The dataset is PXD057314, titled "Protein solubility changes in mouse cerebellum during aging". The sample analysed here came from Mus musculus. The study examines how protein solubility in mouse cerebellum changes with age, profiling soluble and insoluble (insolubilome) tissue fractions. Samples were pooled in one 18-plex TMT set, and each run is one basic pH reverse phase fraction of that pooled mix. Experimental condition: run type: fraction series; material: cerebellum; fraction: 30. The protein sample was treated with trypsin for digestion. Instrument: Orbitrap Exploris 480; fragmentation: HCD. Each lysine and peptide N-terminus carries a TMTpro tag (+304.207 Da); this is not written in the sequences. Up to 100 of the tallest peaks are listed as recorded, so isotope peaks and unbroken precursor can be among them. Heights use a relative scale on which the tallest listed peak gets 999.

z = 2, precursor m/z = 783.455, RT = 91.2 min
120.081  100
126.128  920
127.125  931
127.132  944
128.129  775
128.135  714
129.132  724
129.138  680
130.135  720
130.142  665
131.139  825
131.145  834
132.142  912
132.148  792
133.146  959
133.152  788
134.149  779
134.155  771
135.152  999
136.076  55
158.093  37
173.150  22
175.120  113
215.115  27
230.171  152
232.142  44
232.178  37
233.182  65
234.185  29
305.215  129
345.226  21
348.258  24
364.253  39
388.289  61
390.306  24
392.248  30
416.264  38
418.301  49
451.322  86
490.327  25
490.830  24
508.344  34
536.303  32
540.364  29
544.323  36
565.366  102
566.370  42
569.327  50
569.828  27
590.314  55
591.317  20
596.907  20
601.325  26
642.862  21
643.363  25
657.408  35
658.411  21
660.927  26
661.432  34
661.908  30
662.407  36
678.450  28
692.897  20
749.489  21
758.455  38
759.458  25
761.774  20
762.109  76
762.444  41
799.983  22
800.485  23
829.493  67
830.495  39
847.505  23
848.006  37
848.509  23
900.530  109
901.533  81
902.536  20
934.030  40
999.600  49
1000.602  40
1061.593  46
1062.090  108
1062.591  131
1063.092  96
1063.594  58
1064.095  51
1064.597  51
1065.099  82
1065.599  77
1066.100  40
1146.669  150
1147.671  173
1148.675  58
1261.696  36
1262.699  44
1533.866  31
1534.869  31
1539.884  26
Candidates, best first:
  DFVAATIQAIGR (99%)
Formula: C64[13C]7H117N17[15N]2O20
Calculated monoisotopic mass: 1564.8898 Da
Bonds covered: 11 of 11
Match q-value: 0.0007
Source protein: AP-3 complex subunit beta-2 (Ap3b2, Q9JME5)
Position in protein: 424-435
Measured neutral mass: 1564.895 Da
Residues whose order the peaks leave open: none
Identified fragments: y1 at 175.120, y2 at 232.142, y3 at 345.226, y4 at 416.264, y5 at 544.323, y6 at 657.408, y7 at 758.455, y8 at 829.493, y9 at 900.530, y10 at 999.600, y11 at 1146.669, y1-NH3 at 158.093, y2-NH3 at 215.115, a1 at 392.248, immonium F at 120.081, cleaved tag at 305.215, tag reporter at 126.128, tag reporter at 127.125, tag reporter at 127.132, tag reporter at 128.129, tag reporter at 128.135, tag reporter at 129.132, tag reporter at 129.138, tag reporter at 130.135, tag reporter at 130.142, tag reporter at 131.139, tag reporter at 131.145, tag reporter at 132.142, tag reporter at 132.148, tag reporter at 133.146, tag reporter at 133.152, tag reporter at 134.149, tag reporter at 134.155, tag reporter at 135.152, y6 M+1 at 658.411, y7 M+1 at 759.458, y8 M+1 at 830.495, y9 M+1 at 901.533, y9 M+2 at 902.536, y10 M+1 at 1000.602, y11 M+1 at 1147.671, y11 M+2 at 1148.675